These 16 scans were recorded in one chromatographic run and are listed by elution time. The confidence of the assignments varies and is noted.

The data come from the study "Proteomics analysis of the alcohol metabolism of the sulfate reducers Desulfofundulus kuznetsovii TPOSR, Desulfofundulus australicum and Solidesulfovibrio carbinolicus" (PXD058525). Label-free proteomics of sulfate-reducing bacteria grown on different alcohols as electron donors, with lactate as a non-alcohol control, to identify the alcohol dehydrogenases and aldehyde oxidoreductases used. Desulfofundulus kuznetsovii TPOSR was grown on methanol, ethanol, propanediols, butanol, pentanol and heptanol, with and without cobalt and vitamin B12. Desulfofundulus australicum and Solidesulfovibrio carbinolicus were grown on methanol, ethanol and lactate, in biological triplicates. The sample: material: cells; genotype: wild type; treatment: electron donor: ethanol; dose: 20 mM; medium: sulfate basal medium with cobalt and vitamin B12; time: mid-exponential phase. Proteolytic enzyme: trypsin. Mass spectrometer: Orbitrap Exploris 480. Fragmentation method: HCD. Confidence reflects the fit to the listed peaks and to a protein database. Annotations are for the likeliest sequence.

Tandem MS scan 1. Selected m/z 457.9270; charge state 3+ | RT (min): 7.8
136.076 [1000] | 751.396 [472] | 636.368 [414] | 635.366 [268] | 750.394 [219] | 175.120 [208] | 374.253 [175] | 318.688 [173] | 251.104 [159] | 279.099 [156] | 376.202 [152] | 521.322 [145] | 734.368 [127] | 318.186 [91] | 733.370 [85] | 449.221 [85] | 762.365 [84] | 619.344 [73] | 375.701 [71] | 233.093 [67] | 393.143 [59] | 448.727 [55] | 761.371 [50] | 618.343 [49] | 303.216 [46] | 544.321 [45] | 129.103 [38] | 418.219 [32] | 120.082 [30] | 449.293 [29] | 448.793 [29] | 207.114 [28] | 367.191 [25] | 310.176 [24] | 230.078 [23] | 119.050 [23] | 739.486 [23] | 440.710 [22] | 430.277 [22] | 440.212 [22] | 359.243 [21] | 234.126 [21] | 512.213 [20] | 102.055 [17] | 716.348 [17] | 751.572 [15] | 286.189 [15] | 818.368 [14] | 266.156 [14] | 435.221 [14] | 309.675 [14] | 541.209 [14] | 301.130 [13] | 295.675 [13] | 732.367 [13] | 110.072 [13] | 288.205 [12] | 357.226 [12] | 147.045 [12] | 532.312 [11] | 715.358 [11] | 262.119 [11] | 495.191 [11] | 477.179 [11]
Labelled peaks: 175.12 = y1, 288.21 = y2, 359.24 = y3, 430.28 = y4, 544.32 = y5, 129.10 = b2^2, 102.06 = immonium E
What it could be:
1) KKALEEENAALR: 0.90
Modifications: none | Calculated monoisotopic mass: 1370.7518 Da | Explained intensity: 7% | Order taken from the database: A3-E7
Probably co-isolated: YDNFAKR [z=2] - 279.10 = b2, 303.22 = y2, 374.25 = y3, 393.14 = b3, 521.32 = y4, 635.37 = y5, 750.39 = y6

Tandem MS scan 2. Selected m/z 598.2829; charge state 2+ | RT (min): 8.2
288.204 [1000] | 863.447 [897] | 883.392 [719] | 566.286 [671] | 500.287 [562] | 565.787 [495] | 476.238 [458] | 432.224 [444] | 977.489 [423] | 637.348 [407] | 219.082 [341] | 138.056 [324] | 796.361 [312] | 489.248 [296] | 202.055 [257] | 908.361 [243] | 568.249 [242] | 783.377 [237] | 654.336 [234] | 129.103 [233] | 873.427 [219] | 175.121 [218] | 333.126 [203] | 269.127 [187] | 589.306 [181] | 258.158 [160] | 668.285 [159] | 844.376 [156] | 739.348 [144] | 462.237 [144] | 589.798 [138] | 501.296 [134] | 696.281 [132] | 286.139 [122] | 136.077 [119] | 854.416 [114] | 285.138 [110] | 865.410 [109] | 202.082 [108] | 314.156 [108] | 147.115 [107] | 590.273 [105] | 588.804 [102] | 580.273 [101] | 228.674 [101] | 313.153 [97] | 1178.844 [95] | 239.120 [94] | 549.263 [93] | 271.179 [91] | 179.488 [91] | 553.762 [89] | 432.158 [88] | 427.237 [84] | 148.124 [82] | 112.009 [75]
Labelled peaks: 175.12 = y1, 288.20 = y2, 500.29 = y4, 637.35 = y5, 863.45 = y7, 432.22 = y7^2, 977.49 = y8, 489.25 = y8^2, 219.08 = b2, 333.13 = b3, 696.28 = b6, 908.36 = b8, 271.18 = y2-NH3, 553.76 = y9-H2O^2, 269.13 = b3-CH4SO, 668.29 = a6, 566.29 = p-CH4SO^2
What it could be:
1) AM(+15.99)NPEHPDLR: 0.99
Modifications: oxidation on M2 | Calculated monoisotopic mass: 1194.5452 Da | Explained intensity: 48% | Order taken from the database: A1-M2, P4-E5, P7-D8

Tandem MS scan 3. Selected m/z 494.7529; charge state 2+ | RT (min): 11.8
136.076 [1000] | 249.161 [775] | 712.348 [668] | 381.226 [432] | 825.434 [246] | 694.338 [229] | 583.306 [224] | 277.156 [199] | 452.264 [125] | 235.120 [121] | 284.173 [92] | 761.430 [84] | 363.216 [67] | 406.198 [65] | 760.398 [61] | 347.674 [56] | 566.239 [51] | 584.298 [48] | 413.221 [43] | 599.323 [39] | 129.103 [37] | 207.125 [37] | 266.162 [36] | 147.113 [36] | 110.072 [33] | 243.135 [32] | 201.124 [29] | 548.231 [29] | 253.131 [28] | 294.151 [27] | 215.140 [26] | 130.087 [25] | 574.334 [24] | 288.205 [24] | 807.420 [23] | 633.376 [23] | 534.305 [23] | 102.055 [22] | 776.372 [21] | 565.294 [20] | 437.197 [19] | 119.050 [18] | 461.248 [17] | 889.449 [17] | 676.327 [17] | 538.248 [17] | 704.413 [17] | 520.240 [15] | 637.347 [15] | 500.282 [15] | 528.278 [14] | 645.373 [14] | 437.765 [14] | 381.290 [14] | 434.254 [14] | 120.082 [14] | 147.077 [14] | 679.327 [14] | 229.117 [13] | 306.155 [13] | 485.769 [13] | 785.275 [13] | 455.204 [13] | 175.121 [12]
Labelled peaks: 147.11 = y1, 284.17 = y2, 381.23 = y3, 452.26 = y4, 583.31 = y5, 712.35 = y6, 825.43 = y7, 413.22 = y7^2, 277.16 = b2, 406.20 = b3, 129.10 = y1-H2O, 130.09 = y1-NH3, 266.16 = y2-H2O, 363.22 = y3-H2O, 434.25 = y4-H2O, 694.34 = y6-H2O, 347.67 = y6-H2O^2, 807.42 = y7-H2O, 249.16 = a2, 207.13 = PH-CO internal, 215.14 = LE-CO internal, 235.12 = PH internal, 243.14 = LE internal, 437.20 = MAPH internal, 102.06 = immonium E, 110.07 = immonium H, 136.08 = immonium Y
What it could be:
1) YLEMAPHK: 0.99
Modifications: none | Calculated monoisotopic mass: 987.4848 Da | Explained intensity: 85% | Order taken from the database: none
Probably co-isolated: VEDALNATR [z=2] - 175.12 = y1, 229.12 = b2, 461.25 = y4, 574.33 = y5, 645.37 = y6, 760.40 = y7

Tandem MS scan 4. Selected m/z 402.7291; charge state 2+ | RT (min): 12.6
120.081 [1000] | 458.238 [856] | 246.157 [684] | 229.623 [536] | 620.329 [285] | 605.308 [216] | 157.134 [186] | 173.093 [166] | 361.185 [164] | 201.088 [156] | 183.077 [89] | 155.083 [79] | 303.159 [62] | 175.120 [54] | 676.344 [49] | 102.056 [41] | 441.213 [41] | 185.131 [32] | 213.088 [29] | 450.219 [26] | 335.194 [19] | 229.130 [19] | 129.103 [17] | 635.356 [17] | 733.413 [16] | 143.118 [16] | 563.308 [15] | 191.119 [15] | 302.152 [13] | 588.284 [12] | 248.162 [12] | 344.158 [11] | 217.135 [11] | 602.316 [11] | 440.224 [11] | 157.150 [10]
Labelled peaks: 248.16 = y2, 335.19 = y3, 450.22 = y4, 563.31 = y5, 620.33 = y6, 733.41 = y7, 185.13 = b2, 129.10 = y1-H2O, 602.32 = y6-H2O, 302.15 = y6-NH3^2, 157.13 = a2
What it could be:
1) ALGLDSTK: 0.90
Modifications: none | Calculated monoisotopic mass: 803.4389 Da | Explained intensity: 13% | Order taken from the database: T7-K8
Probably co-isolated: EAFPDAR [z=2] - 175.12 = y1, 201.09 = b2, 246.16 = y2, 361.19 = y3, 458.24 = y4, 605.31 = y5, 676.34 = y6

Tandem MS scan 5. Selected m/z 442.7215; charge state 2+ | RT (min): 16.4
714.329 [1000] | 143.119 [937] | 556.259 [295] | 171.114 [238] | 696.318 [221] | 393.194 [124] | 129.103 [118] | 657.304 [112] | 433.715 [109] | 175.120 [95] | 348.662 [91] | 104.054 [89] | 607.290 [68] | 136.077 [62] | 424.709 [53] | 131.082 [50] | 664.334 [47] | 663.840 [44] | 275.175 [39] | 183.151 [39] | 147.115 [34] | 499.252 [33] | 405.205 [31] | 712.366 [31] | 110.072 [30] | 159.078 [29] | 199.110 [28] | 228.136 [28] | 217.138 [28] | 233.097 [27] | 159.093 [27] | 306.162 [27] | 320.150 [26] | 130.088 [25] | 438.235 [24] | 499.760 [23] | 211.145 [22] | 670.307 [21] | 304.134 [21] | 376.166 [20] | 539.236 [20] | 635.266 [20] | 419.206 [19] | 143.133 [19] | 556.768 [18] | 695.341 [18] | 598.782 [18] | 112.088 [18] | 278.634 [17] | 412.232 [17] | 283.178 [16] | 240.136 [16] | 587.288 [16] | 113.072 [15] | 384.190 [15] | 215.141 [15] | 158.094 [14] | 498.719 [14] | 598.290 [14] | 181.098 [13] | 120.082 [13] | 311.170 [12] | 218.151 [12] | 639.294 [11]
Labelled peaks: 175.12 = y1, 306.16 = y2, 393.19 = y3, 556.26 = y4, 278.63 = y4^2, 657.30 = y5, 714.33 = y6, 171.11 = b2, 228.14 = b3, 158.09 = y1-NH3, 376.17 = y3-NH3, 539.24 = y4-NH3, 639.29 = y5-H2O, 320.15 = y5-H2O^2, 696.32 = y6-H2O, 348.66 = y6-H2O^2, 405.21 = y7-H2O^2, 311.17 = b4-H2O, 143.12 = a2, 433.72 = p-H2O^2, 131.08 = GT-CO internal, 159.08 = GT internal, 104.05 = immonium M, 112.09 = immonium R-NH3, 136.08 = immonium Y
What it could be:
1) GLGTYSMR: 0.99
Modifications: none | Calculated monoisotopic mass: 883.4222 Da | Explained intensity: 77% | Order taken from the database: G1-L2

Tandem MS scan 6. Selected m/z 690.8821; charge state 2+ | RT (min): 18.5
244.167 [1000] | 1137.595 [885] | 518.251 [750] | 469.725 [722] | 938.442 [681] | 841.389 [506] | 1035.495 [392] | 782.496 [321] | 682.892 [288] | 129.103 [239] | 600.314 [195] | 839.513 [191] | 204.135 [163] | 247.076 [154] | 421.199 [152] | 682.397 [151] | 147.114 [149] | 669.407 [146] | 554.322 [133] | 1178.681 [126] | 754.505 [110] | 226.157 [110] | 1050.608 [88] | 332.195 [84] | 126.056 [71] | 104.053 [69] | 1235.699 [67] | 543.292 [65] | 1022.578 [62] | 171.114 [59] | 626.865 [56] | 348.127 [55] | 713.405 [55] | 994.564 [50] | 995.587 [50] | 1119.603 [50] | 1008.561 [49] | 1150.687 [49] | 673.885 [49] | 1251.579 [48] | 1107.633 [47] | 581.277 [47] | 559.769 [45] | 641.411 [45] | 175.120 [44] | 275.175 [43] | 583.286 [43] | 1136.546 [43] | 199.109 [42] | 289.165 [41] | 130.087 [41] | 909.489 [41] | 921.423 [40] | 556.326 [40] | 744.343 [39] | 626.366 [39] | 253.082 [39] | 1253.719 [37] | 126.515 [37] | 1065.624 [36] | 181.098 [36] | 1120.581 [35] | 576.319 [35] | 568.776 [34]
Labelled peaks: 147.11 = y1, 244.17 = y2, 626.37 = y12^2, 909.49 = b9, 1022.58 = b10, 1137.60 = b11, 129.10 = y1-H2O, 130.09 = y1-NH3, 226.16 = y2-H2O, 1119.60 = b11-H2O, 1120.58 = b11-NH3, 626.87 = y12^2+i
What it could be:
1) EVRPEGLAGIDPK: 0.90
Modifications: none | Calculated monoisotopic mass: 1379.7409 Da | Explained intensity: 28% | Order taken from the database: V2-G9
Probably co-isolated: MDTPPPYYENR [z=2] - 175.12 = y1, 247.08 = b2, 289.17 = y2, 348.13 = b3, 581.28 = y4, 744.34 = y5, 841.39 = y6, 938.44 = y7, 1035.50 = y8, 1136.55 = y9, 1251.58 = y10

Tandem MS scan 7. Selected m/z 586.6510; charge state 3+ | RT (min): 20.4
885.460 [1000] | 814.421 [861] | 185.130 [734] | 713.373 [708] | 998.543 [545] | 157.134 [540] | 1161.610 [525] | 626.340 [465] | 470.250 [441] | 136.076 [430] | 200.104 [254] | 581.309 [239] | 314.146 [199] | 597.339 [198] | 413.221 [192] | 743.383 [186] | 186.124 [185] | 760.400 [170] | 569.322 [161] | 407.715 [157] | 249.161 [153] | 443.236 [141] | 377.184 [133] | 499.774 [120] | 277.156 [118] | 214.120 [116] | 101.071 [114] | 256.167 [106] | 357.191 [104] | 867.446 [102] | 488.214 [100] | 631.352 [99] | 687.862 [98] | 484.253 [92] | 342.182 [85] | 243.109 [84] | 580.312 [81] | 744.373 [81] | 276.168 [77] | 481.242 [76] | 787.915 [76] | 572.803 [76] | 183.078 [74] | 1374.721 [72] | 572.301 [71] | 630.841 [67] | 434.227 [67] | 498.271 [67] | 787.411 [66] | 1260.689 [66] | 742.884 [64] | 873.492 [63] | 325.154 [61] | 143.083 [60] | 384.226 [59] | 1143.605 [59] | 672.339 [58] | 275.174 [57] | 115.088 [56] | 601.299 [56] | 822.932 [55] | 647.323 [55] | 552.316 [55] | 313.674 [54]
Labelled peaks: 276.17 = y2, 470.25 = y4, 569.32 = y5, 626.34 = y6, 313.67 = y6^2, 713.37 = y7, 357.19 = y7^2, 814.42 = y8, 407.72 = y8^2, 885.46 = y9, 443.24 = y9^2, 998.54 = y10, 499.77 = y10^2, 1161.61 = y11, 581.31 = y11^2, 1260.69 = y12, 630.84 = y12^2, 1374.72 = y13, 687.86 = y13^2, 787.41 = y15^2, 822.93 = y16^2, 185.13 = b2, 256.17 = b3, 384.23 = b4, 498.27 = b5, 597.34 = b6, 760.40 = b7, 873.49 = b8, 867.45 = y9-H2O, 434.23 = y9-H2O^2, 1143.61 = y11-H2O, 572.30 = y11-H2O^2, 742.88 = y14-H2O^2, 481.24 = b5-NH3, 580.31 = b6-NH3, 743.38 = b7-NH3, 157.13 = a2, 115.09 = AA-CO internal, 143.08 = AA internal, 186.12 = NV-CO internal, 200.10 = AQ internal, 214.12 = NV internal, 243.11 = QN internal, 249.16 = YL-CO internal, 277.16 = YL internal, 314.15 = AQN internal, 342.18 = QNV internal, 377.18 = NVY internal, 101.07 = immonium Q, 136.08 = immonium Y, 572.80 = y11-H2O^2+i, 787.92 = y15^2+i
What it could be:
1) LAAQNVYLATSGVGHTR: 0.99
Modifications: none | Calculated monoisotopic mass: 1756.9220 Da | Explained intensity: 92% | Order taken from the database: G14-H15, T16-R17

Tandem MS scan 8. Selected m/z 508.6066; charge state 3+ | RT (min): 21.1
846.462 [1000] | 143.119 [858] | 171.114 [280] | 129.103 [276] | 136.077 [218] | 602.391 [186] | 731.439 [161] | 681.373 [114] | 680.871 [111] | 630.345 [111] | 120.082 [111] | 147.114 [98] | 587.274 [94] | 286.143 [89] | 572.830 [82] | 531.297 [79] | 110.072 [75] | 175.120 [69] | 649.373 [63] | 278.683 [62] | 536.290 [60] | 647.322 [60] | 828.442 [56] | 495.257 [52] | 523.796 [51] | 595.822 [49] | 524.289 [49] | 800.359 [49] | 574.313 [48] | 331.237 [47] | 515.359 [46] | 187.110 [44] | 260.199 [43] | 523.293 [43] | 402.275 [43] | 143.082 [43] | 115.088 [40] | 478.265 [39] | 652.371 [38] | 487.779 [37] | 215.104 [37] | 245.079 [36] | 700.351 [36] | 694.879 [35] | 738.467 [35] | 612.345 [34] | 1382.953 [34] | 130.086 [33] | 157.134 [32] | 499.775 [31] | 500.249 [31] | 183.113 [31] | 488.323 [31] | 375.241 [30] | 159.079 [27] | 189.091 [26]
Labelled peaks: 175.12 = y1, 375.24 = y3, 488.32 = y4, 738.47 = y6, 531.30 = y9^2, 595.82 = y10^2, 652.37 = y11^2, 680.87 = y12^2, 110.07 = immonium H, 136.08 = immonium Y, 681.37 = y12^2+i
What it could be:
1) YGLEGHELHLVTR: 0.90
Modifications: none | Calculated monoisotopic mass: 1522.7892 Da | Explained intensity: 15% | Order taken from the database: G5-E7, L8-H9, V11-T12
Probably co-isolated: AVDESLAALK [z=2] - 147.11 = y1, 171.11 = b2, 260.20 = y2, 286.14 = b3, 331.24 = y3, 402.28 = y4, 515.36 = y5, 602.39 = y6, 731.44 = y7, 846.46 = y8

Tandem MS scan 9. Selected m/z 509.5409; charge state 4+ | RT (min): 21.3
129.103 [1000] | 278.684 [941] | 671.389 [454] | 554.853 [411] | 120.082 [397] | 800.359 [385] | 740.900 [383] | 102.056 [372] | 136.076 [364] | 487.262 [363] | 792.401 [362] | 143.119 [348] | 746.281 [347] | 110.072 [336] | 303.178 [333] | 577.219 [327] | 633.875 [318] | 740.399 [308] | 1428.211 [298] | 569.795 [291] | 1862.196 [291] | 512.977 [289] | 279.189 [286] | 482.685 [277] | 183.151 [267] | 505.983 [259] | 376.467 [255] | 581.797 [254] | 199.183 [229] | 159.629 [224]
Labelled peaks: 278.68 = y5^2, 671.39 = y6, 800.36 = b7, 569.80 = b10^2, 740.40 = b13^2, 129.10 = y1-H2O, 102.06 = immonium E, 740.90 = b13^2+i
What it could be:
1) DRLDNGEKPLLLDVRGPK: 0.60

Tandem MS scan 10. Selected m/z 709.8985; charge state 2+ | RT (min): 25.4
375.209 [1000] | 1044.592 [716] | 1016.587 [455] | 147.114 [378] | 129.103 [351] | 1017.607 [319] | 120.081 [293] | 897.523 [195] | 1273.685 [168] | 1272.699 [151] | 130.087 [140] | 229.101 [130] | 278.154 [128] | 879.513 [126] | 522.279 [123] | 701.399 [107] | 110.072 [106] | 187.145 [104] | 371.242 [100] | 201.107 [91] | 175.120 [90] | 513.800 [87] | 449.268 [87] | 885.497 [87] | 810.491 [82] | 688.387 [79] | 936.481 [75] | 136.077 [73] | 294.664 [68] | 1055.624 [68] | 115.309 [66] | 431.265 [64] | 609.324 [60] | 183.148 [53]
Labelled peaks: 147.11 = y1, 278.15 = y2, 375.21 = y3, 522.28 = y4, 371.24 = b3, 810.49 = b7, 897.52 = b8, 449.27 = b8^2, 1044.59 = b9, 1272.70 = b11, 129.10 = y1-H2O, 130.09 = y1-NH3, 879.51 = b8-H2O, 513.80 = b9-H2O^2, 187.15 = a2, 201.11 = PM-CO internal, 229.10 = PM internal, 120.08 = immonium F
What it could be:
1) TLRLPQTSFPMK: 0.99
Modifications: none | Calculated monoisotopic mass: 1417.7752 Da | Explained intensity: 69% | Order taken from the database: T1-R3, L4-T7

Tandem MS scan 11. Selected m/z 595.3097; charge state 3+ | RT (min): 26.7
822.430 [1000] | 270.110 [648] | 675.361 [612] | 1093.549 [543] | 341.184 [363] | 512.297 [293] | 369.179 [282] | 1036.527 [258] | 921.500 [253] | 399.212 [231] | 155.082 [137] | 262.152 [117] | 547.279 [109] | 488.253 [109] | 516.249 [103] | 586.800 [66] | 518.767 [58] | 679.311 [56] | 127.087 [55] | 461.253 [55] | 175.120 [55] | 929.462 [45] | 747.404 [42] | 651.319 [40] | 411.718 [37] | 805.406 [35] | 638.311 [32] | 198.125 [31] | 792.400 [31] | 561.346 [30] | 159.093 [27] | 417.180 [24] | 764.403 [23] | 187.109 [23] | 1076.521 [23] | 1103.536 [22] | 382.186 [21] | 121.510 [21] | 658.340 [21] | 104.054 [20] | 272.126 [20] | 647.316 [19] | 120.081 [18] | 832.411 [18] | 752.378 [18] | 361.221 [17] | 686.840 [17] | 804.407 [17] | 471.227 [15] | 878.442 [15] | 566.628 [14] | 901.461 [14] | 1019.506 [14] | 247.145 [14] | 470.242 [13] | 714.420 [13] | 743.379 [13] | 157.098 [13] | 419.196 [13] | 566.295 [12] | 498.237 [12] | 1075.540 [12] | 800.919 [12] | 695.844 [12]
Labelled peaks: 714.42 = y6, 566.30 = y14^3, 157.10 = a2, 159.09 = immonium W, 566.63 = y14^3+i
What it could be:
1) SPWGEEVWVNKPEVK: 0.60
Probably co-isolated: QM(+15.99)SLLLRRPPGREAYPGDVFYLHSR [z=5] - 175.12 = y1, 262.15 = y2, 399.21 = y3, 512.30 = y4, 675.36 = y5, 822.43 = y6, 921.50 = y7, 1036.53 = y8, 1093.55 = y9

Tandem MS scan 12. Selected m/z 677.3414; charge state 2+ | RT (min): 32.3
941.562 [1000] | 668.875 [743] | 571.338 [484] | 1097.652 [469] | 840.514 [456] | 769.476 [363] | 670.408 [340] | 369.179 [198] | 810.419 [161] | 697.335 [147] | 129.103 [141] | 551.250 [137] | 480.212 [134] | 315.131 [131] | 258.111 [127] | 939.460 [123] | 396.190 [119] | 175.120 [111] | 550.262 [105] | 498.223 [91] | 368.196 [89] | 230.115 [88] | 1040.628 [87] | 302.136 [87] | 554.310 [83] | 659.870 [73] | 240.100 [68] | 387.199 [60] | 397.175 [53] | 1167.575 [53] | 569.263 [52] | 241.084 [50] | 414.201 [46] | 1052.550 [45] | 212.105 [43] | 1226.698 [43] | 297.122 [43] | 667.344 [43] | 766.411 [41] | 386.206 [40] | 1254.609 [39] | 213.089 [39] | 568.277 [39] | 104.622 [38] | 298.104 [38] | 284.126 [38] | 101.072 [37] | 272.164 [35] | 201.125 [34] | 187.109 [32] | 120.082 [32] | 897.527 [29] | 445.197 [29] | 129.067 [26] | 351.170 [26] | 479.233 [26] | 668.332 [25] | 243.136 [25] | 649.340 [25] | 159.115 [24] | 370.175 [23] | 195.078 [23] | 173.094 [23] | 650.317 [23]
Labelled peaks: 175.12 = y1, 387.20 = y3, 550.26 = y4, 697.34 = y5, 810.42 = y6, 939.46 = y7, 1052.55 = y8, 1167.58 = y9, 1254.61 = y10, 187.11 = b2, 302.14 = b3, 370.18 = y3-NH3, 284.13 = b3-H2O, 159.12 = a2, 668.33 = p-H2O^2, 120.08 = immonium F
What it could be:
1) VSDLELFYPDR: 0.90
Modifications: none | Calculated monoisotopic mass: 1352.6612 Da | Explained intensity: 15% | Order taken from the database: P9-D10
Probably co-isolated: QEGVTAVVPLWR [z=2] - 258.11 = b2, 315.13 = b3, 414.20 = b4, 571.34 = y4, 670.41 = y5, 769.48 = y6, 840.51 = y7, 941.56 = y8, 1040.63 = y9, 1097.65 = y10, 1226.70 = y11

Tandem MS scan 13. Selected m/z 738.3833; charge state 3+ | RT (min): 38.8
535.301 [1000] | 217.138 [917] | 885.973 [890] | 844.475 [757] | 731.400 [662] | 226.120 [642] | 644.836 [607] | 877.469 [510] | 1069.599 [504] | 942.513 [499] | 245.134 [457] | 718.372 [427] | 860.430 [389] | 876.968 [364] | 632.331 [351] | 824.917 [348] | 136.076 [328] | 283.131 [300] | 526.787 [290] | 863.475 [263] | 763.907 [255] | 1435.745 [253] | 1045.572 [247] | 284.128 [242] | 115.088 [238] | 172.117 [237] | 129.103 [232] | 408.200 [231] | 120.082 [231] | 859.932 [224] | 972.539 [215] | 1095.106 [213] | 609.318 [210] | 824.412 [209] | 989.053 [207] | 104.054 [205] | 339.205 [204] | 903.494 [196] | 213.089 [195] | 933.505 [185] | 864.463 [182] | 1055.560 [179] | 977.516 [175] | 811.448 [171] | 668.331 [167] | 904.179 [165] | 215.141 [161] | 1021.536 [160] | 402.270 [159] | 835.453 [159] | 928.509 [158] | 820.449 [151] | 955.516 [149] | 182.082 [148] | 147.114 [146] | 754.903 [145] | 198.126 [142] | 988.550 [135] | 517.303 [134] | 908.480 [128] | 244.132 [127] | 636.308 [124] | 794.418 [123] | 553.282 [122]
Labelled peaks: 182.08 = y1, 283.13 = y2, 408.20 = b5, 718.37 = b8, 609.32 = b12^2, 644.84 = b13^2, 1435.75 = b14, 824.41 = b16^2, 859.93 = b17^2, 115.09 = a2, 120.08 = immonium F, 136.08 = immonium Y, 824.92 = b16^2+i, 860.43 = b17^2+i
What it could be:
1) AAGHAGRPWEALAFPDAVLTY: 0.90
Modifications: none | Calculated monoisotopic mass: 2212.1065 Da | Explained intensity: 22% | Order taken from the database: A1-A5, G6-P8, W9-L12, P15-D16, V18-L19
Probably co-isolated: MLYLDKVNPADRPGVTIPQLVDDLAAK [z=4] - 147.11 = y1, 245.13 = b2, 517.30 = y5, 632.33 = y6, 636.31 = b5, 731.40 = y7, 863.48 = b7, 972.54 = y9, 977.52 = b8, 1069.60 = y10

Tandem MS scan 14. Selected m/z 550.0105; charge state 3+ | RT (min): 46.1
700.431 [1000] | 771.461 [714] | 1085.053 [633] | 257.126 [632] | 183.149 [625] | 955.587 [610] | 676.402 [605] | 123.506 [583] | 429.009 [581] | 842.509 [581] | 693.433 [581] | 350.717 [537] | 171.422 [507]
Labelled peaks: 700.43 = y6, 350.72 = y6^2, 771.46 = y7, 842.51 = y8, 955.59 = y9, 257.13 = b3, 693.43 = b7, 676.40 = b7-NH3
What it could be:
1) NAALPILLAAPLLTEK: 0.90
Modifications: none | Calculated monoisotopic mass: 1646.9971 Da | Explained intensity: 64% | Order taken from the database: N1-A3, L4-L7, P11-K16

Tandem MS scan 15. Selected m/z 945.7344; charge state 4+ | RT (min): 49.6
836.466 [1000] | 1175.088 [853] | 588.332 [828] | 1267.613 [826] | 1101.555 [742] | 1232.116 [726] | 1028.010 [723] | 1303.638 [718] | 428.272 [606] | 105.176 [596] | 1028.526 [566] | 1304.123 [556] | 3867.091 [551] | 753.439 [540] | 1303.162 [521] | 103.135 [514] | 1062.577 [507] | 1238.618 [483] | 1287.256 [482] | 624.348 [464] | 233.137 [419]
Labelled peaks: 428.27 = y4, 1028.01 = y17^2, 1101.56 = y18^2, 1175.09 = y19^2, 1232.12 = y20^2, 1267.61 = y21^2, 1303.16 = y22^2, 836.47 = b8, 1062.58 = b10, 588.33 = b11^2
What it could be:
1) LRPSSPPTPEIAANFFENLFRNPDYYDLSPVGR: 0.60

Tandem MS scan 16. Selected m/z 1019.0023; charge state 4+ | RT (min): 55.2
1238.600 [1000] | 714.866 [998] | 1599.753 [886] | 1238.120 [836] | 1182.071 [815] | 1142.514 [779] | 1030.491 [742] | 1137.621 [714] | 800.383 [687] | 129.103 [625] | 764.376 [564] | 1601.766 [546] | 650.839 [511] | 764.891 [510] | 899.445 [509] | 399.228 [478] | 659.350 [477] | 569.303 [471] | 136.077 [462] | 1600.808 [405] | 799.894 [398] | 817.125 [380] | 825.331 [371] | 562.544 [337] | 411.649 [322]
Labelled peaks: 899.45 = y7, 399.23 = b4, 569.30 = b10^2, 650.84 = b11^2, 714.87 = b12^2, 129.10 = y1-H2O, 1238.60 = y10-NH3, 136.08 = immonium Y
What it could be:
1) LGVEPERVEQYQVAIDEYDKIPDMIDQFMDM(+15.99)VLK: 0.40
2) LGVEPERVEQYQVAIDEYDKIPDMIDQFM(+15.99)DMVLK: 0.20